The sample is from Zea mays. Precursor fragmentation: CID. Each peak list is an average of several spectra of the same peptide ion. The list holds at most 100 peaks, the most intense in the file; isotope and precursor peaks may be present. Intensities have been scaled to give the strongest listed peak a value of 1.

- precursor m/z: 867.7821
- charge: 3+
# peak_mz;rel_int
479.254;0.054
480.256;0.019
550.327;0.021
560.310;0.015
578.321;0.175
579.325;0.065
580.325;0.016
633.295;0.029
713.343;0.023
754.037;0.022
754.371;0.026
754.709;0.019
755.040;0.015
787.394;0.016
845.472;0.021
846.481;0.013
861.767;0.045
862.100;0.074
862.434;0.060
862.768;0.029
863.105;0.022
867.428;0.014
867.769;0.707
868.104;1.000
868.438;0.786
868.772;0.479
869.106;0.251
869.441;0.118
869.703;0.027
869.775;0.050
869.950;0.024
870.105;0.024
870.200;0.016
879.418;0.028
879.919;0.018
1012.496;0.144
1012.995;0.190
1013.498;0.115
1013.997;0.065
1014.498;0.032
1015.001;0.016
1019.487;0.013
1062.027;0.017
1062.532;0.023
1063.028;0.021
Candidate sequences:
1. ELVHVPGIPSFPATHC[Carbamidomethyl]ILPTMER (prob. 0.90)
Modified residues: carbamidomethylation on C16
Molecular formula: C117H185N31O32S2
Calculated monoisotopic mass: 2600.3243 Da
Share of listed intensity explained: 87%
Cleavages seen: 7 of 22
Order taken from the database: E1-V3, P6-I8, P9-F11, P12-H15, C16-L18, P19-R23
Peaks accounted for:
868.104  parent^3+ M+1
868.438  parent^3+ M+2
867.769  parent^3+
868.772  parent^3+ M+3
1012.995  y18^2+ M+1
578.321  b5
1012.496  y18^2+
1013.498  y18^2+ M+2
862.100  parent-18^3+ M+1
579.325  b5 M+1
1013.997  y18^2+ M+3
862.434  parent-18^3+ M+2
479.254  b4
861.767  parent-18^3+
862.768  parent-18^3+ M+3
633.295  y5
754.371  y20^3+ M+1
1062.532  y19^2+ M+1
713.343  y12^2+
754.037  y20^3+
1063.028  y19^2+ M+2
550.327  a5
845.472  b8
754.709  y20^3+ M+2
480.256  b4 M+1
1062.027  y19^2+
580.325  b5 M+2
560.310  b5-18
755.040  y20^3+ M+3
1019.487  y8
846.481  b8 M+1